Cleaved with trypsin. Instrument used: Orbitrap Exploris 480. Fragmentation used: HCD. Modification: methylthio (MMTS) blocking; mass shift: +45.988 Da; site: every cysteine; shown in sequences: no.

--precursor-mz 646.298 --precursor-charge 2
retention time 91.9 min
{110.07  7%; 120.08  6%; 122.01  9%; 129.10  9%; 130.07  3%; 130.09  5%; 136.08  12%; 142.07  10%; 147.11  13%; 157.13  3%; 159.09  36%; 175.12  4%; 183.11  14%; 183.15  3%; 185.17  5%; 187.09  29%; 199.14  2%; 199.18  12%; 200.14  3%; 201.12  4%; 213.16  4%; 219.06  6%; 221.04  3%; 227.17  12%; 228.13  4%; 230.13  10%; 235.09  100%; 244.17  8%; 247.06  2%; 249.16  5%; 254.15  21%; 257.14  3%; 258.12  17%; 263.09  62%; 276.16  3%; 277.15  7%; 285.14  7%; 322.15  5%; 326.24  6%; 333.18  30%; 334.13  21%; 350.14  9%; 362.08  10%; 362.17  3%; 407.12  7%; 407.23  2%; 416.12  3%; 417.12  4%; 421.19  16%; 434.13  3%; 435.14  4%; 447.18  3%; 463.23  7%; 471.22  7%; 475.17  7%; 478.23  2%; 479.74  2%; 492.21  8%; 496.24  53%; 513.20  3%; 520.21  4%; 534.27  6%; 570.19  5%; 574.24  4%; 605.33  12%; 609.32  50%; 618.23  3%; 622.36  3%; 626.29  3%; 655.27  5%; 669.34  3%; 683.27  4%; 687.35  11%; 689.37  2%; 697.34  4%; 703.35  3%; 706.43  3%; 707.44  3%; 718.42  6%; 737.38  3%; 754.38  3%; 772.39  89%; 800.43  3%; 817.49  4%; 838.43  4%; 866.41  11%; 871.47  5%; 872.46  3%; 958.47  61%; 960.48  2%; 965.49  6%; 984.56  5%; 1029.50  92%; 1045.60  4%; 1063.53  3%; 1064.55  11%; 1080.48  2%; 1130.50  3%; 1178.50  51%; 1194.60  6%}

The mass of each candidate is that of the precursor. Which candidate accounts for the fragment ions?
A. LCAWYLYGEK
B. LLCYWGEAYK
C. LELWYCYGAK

The answer is A, LCAWYLYGEK.

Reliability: 99%
Fragment annotation:
| m/z | ion |
|---|---|
| 147.11 | y1 |
| 276.16 | y2 |
| 333.18 | y3 |
| 496.24 | y4 |
| 609.32 | y5 |
| 772.39 | y6 |
| 958.47 | y7 |
| 479.74 | y7²⁺ |
| 1029.50 | y8 |
| 1178.50 | y9 |
| 263.09 | b2 |
| 334.13 | b3 |
| 520.21 | b4 |
| 683.27 | b5 |
| 129.10 | y1-H2O |
| 130.09 | y1-NH3 |
| 478.23 | y4-H2O |
| 754.38 | y6-H2O |
| 471.22 | y7-NH3²⁺ |
| 235.09 | a2 |
| 492.21 | a4 |
| 655.27 | a5 |
| 221.04 | int. CA |
| 230.13 | int. AW-CO |
| 249.16 | int. YL-CO |
| 258.12 | int. AW |
| 277.15 | int. YL |
| 407.12 | int. CAW |
| 421.19 | int. AWY |
| 463.23 | int. WYL |
| 534.27 | int. AWYL |
| 570.19 | int. CAWY |
| 136.08 | immonium Y |
| 159.09 | immonium W |